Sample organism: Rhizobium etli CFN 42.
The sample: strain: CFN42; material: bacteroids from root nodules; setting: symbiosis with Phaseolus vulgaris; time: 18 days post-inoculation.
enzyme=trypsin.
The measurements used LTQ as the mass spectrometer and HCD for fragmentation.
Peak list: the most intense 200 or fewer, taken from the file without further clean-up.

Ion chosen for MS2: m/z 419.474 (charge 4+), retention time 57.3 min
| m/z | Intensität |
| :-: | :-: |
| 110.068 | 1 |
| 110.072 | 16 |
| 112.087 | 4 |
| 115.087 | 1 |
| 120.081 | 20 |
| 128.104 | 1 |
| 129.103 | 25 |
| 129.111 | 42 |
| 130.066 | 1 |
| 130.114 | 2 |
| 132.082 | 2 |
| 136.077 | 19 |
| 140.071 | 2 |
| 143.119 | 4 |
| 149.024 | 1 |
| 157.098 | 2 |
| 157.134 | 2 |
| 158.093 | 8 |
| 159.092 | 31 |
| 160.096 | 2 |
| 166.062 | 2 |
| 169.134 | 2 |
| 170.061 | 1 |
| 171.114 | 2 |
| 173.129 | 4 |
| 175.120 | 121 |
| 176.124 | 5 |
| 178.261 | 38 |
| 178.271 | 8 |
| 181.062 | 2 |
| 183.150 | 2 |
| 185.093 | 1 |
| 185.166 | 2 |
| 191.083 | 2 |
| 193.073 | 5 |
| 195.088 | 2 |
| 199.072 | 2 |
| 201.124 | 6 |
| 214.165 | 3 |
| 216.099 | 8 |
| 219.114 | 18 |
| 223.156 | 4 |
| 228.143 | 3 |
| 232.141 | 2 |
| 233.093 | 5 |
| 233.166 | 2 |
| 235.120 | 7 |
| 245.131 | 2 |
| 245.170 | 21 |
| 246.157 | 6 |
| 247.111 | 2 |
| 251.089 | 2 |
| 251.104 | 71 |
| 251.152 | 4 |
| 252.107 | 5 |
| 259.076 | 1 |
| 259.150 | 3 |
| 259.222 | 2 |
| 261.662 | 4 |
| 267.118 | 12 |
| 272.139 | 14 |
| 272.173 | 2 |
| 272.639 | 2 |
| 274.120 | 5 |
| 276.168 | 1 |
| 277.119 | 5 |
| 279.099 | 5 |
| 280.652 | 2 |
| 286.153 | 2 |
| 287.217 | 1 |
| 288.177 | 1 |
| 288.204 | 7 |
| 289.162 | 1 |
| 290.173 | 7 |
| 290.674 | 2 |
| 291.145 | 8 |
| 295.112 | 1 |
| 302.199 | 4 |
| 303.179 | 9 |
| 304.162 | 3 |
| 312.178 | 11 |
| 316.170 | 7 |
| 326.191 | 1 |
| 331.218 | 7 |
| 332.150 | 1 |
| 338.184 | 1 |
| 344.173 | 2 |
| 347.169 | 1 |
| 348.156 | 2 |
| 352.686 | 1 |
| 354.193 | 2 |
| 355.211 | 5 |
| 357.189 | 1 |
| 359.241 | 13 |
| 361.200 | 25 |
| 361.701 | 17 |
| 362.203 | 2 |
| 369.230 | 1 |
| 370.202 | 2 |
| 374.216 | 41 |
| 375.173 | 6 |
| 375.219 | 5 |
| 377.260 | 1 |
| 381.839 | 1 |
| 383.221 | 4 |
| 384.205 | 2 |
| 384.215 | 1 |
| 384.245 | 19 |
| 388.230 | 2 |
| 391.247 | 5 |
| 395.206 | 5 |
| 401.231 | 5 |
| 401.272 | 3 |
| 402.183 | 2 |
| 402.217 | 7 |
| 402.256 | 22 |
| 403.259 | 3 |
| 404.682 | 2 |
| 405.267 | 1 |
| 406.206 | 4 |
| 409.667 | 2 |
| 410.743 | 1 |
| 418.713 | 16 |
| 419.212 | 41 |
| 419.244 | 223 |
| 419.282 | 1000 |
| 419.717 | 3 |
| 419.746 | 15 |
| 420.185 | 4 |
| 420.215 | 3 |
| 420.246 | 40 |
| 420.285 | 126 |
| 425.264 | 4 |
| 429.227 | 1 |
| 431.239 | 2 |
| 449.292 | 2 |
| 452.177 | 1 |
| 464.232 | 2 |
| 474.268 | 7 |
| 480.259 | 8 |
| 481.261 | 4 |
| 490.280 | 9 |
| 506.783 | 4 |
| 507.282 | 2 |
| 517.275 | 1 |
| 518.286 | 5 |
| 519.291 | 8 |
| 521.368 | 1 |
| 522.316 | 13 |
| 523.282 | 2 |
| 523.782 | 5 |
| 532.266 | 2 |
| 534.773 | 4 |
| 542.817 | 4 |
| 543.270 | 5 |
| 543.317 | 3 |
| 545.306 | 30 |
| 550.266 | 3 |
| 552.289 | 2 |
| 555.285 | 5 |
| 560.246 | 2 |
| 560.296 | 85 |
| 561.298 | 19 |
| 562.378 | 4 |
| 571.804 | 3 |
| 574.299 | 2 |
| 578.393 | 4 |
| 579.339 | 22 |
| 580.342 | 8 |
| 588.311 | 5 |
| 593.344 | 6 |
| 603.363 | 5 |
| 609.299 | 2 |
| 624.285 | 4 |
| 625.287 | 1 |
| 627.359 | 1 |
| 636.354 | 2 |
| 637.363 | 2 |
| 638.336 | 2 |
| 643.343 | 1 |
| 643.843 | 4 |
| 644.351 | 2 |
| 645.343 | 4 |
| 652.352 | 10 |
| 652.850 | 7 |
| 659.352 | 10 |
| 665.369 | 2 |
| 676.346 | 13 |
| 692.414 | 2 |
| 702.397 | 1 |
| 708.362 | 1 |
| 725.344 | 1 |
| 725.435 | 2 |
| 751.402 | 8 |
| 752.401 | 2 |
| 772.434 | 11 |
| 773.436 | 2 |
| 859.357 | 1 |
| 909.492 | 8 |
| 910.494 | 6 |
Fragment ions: {"175.120": "y1 +R", "288.204": "y2 +I", "359.241": "y3 +A", "474.268": "y4 +D", "588.311": "y5 +N", "659.352": "y6 +A", "772.434": "y7 +I", "909.492": "y8 +H", "523.782": "y9(2+) +H", "552.289": "y10(2+) +G", "652.352": "y12(2+) +SL", "157.098": "b2 +GV", "158.093": "y1-NH3", "643.343": "y12-H2O(2+)", "555.285": "b6-NH3", "129.103": "a2", "332.150": "int GHH", "395.206": "int SLGH", "110.072": "Imm-H", "112.087": "Imm-R-NH3", "176.124": "y1+i", "652.850": "y12(2+)+i", "773.436": "y7+i", "910.494": "y8+i"}
Best hit: GVSQSLGHHIANDAIR 0.99
Backbone bonds with an ion: 12 of 15
Precursor neutral mass: 1673.867 Da